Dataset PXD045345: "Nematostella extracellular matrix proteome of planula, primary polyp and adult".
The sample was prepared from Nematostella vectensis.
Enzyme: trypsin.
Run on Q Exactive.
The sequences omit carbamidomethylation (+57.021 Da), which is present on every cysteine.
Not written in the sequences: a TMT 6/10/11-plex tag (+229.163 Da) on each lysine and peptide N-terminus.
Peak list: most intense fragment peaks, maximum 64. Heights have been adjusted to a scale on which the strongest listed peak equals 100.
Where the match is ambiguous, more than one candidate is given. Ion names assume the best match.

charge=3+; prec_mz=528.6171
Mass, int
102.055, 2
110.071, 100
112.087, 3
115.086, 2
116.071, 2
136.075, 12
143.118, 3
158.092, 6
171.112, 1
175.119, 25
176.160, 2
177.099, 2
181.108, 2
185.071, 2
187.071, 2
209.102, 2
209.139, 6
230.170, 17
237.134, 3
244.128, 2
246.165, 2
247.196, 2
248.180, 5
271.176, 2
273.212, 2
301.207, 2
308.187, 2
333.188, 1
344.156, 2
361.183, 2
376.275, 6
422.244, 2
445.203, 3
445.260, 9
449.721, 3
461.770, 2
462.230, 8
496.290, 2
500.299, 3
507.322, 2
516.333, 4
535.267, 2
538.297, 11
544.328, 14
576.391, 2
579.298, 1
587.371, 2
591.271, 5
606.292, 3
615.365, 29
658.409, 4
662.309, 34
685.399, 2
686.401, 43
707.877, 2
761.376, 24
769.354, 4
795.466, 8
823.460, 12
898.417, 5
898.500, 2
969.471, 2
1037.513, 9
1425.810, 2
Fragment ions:
175.119 y1 +R
361.183 y3 +GE
462.230 y4 +T
591.271 y5 +E
662.309 y6 +A
761.376 y7 +V
449.721 y8²⁺ +H
969.471 y9 +A
445.260 b3 +GGT
544.328 b4 +V
615.365 b5 +A
686.401 b6 +A
823.460 b7 +H
461.770 b8²⁺ +V
158.092 y1-NH3
344.156 y3-NH3
445.203 y4-NH3
516.333 a4
587.371 a5
658.409 a6
795.466 a7
143.118 int(VA-CO)
171.112 int(VA)
181.108 int(AH-CO)
187.071 int(GE)
209.102 int(AH)
209.139 int(HV-CO)
237.134 int(HV)
102.055 imm(E)
110.071 imm(H)
112.087 imm(R-NH3)
230.170 tag ion
ID: GGTVAAHVAETGER
How sure: very strong, 99%
PTMs: only the fixed ones
Calculated monoisotopic mass: 1582.8266 Da
Intensity explained: 79%
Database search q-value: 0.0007
Protein match: Phosphodiesterase (NEMVEDRAFT_v1g134817, A7SW30)
Residues: 21-34
Stretches of unproven order: G1-T3, G12-E13